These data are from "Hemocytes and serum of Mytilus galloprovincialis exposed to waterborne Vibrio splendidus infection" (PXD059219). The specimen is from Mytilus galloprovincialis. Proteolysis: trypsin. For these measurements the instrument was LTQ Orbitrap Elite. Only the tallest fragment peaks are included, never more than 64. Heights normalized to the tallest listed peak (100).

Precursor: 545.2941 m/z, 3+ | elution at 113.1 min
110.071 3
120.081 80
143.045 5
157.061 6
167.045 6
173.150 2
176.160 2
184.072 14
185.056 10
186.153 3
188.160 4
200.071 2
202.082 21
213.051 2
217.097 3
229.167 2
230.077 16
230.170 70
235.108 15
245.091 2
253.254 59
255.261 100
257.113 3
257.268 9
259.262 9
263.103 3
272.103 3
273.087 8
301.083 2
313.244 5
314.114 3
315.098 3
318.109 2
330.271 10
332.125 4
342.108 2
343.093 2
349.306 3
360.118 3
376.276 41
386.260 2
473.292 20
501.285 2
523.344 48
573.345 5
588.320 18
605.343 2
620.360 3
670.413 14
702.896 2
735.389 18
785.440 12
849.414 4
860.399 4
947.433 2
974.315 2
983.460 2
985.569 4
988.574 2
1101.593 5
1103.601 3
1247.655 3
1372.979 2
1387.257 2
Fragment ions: 376.276 -> y1 +K(tmt), 523.344 -> y2 +F, 670.413 -> y3 +F, 785.440 -> y4 +D, 702.896 -> y7^2+ +FDK(tmt), 230.077 -> b2 +ND, 620.360 -> y6-H2O^2+, 213.051 -> b2-NH3, 360.118 -> b3-NH3, 947.433 -> b6-NH3, 202.082 -> a2, 588.320 -> int(DK(tmt)D), 735.389 -> int(DFDK(tmt)), 120.081 -> immonium F, 230.170 -> intact tag
Likeliest peptide: NDFDK(tmt)DFFK(tmt) [very high, 99%]
Mods: a TMT 6/10/11-plex tag on K5 and a TMT 6/10/11-plex tag on K9
Elemental formula: C71[13C]8H114N14[15N]2O21
Calculated monoisotopic mass: 1632.8554 Da
Precursor mass error: +3.1 ppm
Share of listed intensity explained: 48%